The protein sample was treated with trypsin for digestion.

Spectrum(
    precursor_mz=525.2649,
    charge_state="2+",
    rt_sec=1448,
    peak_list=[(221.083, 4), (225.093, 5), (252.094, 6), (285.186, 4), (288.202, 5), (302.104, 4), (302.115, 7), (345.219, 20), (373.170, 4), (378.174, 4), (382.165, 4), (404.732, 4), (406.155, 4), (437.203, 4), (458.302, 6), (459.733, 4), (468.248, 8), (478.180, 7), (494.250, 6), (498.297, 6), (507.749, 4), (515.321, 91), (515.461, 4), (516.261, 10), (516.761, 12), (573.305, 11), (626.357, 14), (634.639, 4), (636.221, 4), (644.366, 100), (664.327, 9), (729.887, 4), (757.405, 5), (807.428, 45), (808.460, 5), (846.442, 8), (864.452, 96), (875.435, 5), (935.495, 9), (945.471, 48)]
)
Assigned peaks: 288.202 (y2) | 345.219 (y3) | 458.302 (y4) | 515.321 (y5) | 644.366 (y6) | 807.428 (y7) | 864.452 (y8) | 935.495 (y9) | 468.248 (y9++) | 875.435 (b9) | 498.297 (y5-NH3) | 626.357 (y6-H2O) | 846.442 (y8-H2O) | 459.733 (y9-NH3++) | 225.093 (b3-H2O) | 516.261 (precursor-H2O++) | 516.761 (precursor-NH3++)
Best candidate: NAGYEGIGLR
Estimated confidence: 99%
Other contenders: n/a
Modified residues: none | Calculated monoisotopic mass: 1048.5302 Da | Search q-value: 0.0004 | Observed mass: 1048.515 Da | Order not fixed by the main ion series: none